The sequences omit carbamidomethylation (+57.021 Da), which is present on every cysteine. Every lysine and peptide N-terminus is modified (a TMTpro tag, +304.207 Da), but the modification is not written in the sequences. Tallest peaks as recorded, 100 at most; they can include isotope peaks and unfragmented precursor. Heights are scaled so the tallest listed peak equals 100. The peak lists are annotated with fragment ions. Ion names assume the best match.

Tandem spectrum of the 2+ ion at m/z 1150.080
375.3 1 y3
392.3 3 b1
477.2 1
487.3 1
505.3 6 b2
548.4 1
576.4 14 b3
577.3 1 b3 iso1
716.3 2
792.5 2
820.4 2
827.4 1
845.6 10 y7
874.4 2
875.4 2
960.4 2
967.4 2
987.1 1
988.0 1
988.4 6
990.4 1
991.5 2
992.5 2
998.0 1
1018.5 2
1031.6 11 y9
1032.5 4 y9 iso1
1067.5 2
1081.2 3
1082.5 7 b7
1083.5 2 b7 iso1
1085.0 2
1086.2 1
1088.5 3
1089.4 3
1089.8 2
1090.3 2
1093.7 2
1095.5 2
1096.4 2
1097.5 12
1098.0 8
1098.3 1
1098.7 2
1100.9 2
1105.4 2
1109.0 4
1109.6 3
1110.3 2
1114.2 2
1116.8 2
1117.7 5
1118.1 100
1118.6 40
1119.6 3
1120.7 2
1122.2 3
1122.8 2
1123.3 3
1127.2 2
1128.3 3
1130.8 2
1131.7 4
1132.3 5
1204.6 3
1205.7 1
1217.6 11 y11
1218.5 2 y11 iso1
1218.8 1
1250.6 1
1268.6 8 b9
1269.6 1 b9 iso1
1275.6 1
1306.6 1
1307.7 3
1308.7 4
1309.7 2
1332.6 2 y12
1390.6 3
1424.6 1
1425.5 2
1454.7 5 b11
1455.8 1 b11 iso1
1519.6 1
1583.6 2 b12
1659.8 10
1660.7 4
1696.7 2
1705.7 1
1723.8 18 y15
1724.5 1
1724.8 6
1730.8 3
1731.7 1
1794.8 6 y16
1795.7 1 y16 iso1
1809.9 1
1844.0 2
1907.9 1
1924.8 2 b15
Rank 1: SLAPFM(ox)DADADEILDVTR
Confidence in the match: confident, 99%
Modified residues: oxidation on M6
Formula: C93[13C]7H160N22[15N]2O35S
Calculated monoisotopic mass: 2298.1374 Da
Intensity explained: 27%
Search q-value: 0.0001
Species: Streptomyces formicae
Stretches of unproven order: P4-M6, A8-D9, A10-D11, I13-D15, V16-R18

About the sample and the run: The sample was sourced from Streptomyces formicae. Cleaved with trypsin. The instrument in this experiment was Orbitrap Eclipse; ions were fragmented by CID. Fragments were measured at unit resolution, so match them within 0.5 m/z.